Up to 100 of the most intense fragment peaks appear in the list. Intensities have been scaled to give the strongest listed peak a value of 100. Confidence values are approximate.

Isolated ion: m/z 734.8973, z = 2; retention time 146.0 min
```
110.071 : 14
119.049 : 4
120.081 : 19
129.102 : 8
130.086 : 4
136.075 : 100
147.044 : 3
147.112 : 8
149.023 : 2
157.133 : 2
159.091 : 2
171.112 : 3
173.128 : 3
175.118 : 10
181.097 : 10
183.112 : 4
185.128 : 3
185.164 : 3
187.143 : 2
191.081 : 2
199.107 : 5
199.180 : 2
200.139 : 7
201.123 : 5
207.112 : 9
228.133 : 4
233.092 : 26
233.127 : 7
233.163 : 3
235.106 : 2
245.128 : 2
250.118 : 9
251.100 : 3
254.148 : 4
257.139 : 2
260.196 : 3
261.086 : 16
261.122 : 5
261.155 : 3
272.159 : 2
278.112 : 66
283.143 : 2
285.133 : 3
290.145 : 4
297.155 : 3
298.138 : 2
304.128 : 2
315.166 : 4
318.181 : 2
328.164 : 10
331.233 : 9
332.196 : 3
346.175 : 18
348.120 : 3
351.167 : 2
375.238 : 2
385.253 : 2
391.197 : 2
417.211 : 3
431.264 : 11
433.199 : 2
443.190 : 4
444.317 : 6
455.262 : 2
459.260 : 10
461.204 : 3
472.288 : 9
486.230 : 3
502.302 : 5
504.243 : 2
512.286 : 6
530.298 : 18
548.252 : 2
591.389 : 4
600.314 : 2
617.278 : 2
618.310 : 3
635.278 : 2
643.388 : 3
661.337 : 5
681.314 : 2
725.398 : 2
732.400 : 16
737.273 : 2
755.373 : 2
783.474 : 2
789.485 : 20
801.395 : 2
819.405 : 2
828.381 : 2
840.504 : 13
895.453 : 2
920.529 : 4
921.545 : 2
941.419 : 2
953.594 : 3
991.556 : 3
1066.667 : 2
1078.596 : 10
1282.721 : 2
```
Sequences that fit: {"YNISAMPTFIAIK": 0.99}
Molecular formula: C69H109N15O18S
Calculated mass: 1467.7796 Da
Mass error: +0.3 ppm
Matched intensity: 62%
Cleavages seen: 10 of 12
Protein: Thioredoxin (Q8T9N5)
Residues the ladder does not order: Y1-N2, P7-T8
What each peak is: y1 (147.112), y2 (260.196), y3 (331.233), y4 (444.317), y5 (591.389), y7 (789.485), y8 (920.529), y9 (991.556), y10 (1078.596), b2 (278.112), b3 (391.197), y1-H2O (129.102), y1-NH3 (130.086), b2-NH3 (261.086), b4-NH3 (461.204), a2 (250.118), IA-CO internal (157.133), PT-CO internal (171.112), IS-CO internal (173.128), PT-H2O internal (181.097), IS-H2O internal (183.112), IA internal (185.128), PT internal (199.107), NI-CO internal (200.139), IS internal (201.123), NI internal (228.133), ISA-H2O internal (254.148), ISA internal (272.159), NIS-H2O internal (297.155), NIS internal (315.166), PTF-H2O internal (328.164), FIA internal (332.196), PTF internal (346.175), PTFI internal (459.260), PTFIA internal (530.298), imm F (120.081), imm Y (136.075)

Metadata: The biological material was derived from Schistosoma mansoni. Sample conditions: material: male head; time: adult, 45 days after mouse infection; sex: male. Proteolysis: trypsin.